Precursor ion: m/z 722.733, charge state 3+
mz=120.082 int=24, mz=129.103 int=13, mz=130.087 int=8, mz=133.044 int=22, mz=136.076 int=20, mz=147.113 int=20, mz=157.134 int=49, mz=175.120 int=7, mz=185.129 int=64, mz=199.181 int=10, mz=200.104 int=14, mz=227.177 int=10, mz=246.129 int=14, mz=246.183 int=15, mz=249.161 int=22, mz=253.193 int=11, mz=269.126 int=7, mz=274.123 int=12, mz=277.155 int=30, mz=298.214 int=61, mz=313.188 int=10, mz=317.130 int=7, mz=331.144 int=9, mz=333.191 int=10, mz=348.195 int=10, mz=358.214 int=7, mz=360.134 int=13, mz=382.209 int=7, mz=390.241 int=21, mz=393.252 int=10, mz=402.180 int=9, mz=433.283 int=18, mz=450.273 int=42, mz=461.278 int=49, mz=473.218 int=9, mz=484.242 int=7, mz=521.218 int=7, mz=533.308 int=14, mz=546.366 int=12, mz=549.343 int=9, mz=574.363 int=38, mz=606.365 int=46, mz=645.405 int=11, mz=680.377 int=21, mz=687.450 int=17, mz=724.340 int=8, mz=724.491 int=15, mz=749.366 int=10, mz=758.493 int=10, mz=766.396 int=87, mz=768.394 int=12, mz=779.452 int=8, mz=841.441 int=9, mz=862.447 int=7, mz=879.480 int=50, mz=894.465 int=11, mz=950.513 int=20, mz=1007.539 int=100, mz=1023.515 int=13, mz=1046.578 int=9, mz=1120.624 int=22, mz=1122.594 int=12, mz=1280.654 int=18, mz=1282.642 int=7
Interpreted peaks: y1 = 147.11, y2 = 246.18, y3 = 393.25, y4 = 450.27, y5 = 549.34, y6 = 606.37, y7 = 766.40, y8 = 879.48, y9 = 950.51, y10 = 1007.54, y11 = 1120.62, y12 = 1280.65, b2 = 185.13, b3 = 298.21, b4 = 461.28, b5 = 574.36, b6 = 687.45, b9 = 1046.58, y1-18 = 129.10, y1-17 = 130.09, y7-17 = 749.37, y8-17 = 862.45, a2 = 157.13, a4 = 433.28, a5 = 546.37, LL-28 internal = 199.18, AQ internal = 200.10, LL internal = 227.18, C[Carbamidomethyl]L-28 internal = 246.13, LY-28 internal = 249.16, C[Carbamidomethyl]L internal = 274.12, LY internal = 277.16, IAQ internal = 313.19, C[Carbamidomethyl]GV internal = 317.13, C[Carbamidomethyl]LG internal = 331.14, AQC[Carbamidomethyl] internal = 360.13, LLY internal = 390.24, QC[Carbamidomethyl]L internal = 402.18, IAQC[Carbamidomethyl] internal = 473.22, immonium F = 120.08, immonium C(cam) = 133.04, immonium Y = 136.08
Ranking:
- ALLYIIAQC[Carbamidomethyl]LGAIC[Carbamidomethyl]GVGFVK, 99%
Modified residues: carbamidomethylation on C9 and carbamidomethylation on C14
Chemical formula: C100H164N24O25S2
Theoretical neutral mass: 2165.1741 Da
Matched intensity: 82%
Backbone bonds with an ion: 17 of 19
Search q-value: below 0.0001

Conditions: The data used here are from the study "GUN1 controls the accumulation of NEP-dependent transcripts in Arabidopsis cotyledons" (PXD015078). Taxon: Arabidopsis thaliana. Sample conditions: strain: Col-0; genotype: wild type; material: seedlings (cotyledons); treatment: none (no lincomycin); time: 6 days after sowing; extract: soluble protein fraction. The peptides result from digestion with trypsin. Recorded on Q Exactive.